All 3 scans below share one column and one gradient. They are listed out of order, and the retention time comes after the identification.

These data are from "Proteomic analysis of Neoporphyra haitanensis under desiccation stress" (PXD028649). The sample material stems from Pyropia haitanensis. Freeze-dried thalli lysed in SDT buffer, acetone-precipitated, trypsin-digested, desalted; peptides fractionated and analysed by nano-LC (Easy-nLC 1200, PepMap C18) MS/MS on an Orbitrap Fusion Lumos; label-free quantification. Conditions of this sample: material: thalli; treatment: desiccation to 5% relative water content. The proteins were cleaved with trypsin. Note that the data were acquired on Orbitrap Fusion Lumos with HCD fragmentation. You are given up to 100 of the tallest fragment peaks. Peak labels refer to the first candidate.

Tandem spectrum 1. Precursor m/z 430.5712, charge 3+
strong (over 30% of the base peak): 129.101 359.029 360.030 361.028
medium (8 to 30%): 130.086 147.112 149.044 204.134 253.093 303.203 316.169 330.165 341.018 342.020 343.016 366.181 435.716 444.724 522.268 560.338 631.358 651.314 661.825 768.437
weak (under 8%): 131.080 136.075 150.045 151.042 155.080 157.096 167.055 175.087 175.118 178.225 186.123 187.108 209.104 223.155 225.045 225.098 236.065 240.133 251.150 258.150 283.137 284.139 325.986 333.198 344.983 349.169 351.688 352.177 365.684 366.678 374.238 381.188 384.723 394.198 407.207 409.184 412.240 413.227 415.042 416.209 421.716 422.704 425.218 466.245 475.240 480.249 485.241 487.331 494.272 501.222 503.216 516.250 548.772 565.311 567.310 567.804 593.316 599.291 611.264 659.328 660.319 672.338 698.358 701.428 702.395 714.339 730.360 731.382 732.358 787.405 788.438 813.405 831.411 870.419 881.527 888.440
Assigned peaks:
y1: 147.11
y2: 204.13
y3: 303.20
y6: 560.34
y8: 768.44
y8(2+): 384.72
y9: 881.53
y11(2+): 567.31
b2: 157.10
b4: 409.18
b5: 522.27
b6: 659.33
b6(2+): 330.17
b7: 730.36
b7(2+): 365.68
b8(2+): 394.20
b9: 888.44
b9(2+): 444.72
y1-NH3: 130.09
y2-H2O: 186.12
y2-NH3: 187.11
b9-H2O: 870.42
b9-H2O(2+): 435.72
b10-H2O(2+): 485.24
a2: 129.10
a4: 381.19
a5: 494.27
internal DHI: 366.18
Assignment: GVDHIHAGTVVGK
Est. probability: 99%
Retention time: 15.2 min

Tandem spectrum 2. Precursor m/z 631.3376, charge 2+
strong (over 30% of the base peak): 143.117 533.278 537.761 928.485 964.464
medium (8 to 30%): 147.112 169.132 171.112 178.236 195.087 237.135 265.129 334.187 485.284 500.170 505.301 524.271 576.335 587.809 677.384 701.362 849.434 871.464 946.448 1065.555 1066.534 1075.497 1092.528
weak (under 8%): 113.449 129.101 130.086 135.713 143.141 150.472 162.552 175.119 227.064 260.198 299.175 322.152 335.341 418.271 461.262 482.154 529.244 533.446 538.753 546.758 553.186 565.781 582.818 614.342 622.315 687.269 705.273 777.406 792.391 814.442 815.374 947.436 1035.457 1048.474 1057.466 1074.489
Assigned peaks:
y1: 175.12
y4: 485.28
y6: 701.36
y7: 814.44
y8: 871.46
y9: 928.49
y10: 1065.56
y10(2+): 533.28
y11(2+): 582.82
b3: 334.19
y10-H2O(2+): 524.27
a2: 169.13
Assignment: PVHGGLSEPVNR
Est. probability: 99%
Retention time: 13.3 min

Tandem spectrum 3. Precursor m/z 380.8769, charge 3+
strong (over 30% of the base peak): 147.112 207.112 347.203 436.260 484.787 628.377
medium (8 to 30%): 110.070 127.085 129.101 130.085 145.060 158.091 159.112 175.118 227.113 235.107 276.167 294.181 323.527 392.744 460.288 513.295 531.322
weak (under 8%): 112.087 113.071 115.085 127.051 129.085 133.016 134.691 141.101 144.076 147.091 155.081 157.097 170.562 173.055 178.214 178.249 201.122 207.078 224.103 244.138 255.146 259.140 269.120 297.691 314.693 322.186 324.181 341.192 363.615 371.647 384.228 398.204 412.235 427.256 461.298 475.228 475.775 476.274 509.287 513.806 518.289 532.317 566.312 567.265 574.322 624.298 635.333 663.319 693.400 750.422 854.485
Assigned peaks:
y1: 175.12
y2: 276.17
y3: 347.20
y4: 460.29
y5: 531.32
y6: 628.38
y6(2+): 314.69
y7(2+): 392.74
y8(2+): 436.26
y9(2+): 484.79
y9(3+): 323.53
y10(2+): 513.30
b2: 173.06
y1-NH3: 158.09
y2-NH3: 259.14
y7-NH3(2+): 384.23
y8-NH3: 854.49
y8-H2O(2+): 427.26
y9-H2O(2+): 475.78
y9-NH3(2+): 476.27
b7-H2O: 663.32
a2: 145.06
internal GP-CO: 127.09
internal GP: 155.08
internal SR: 244.14
internal PSR: 341.19
immonium R-NH3: 112.09
Assignment: DGPSRPALATR
Est. probability: 99%
Retention time: 9.6 min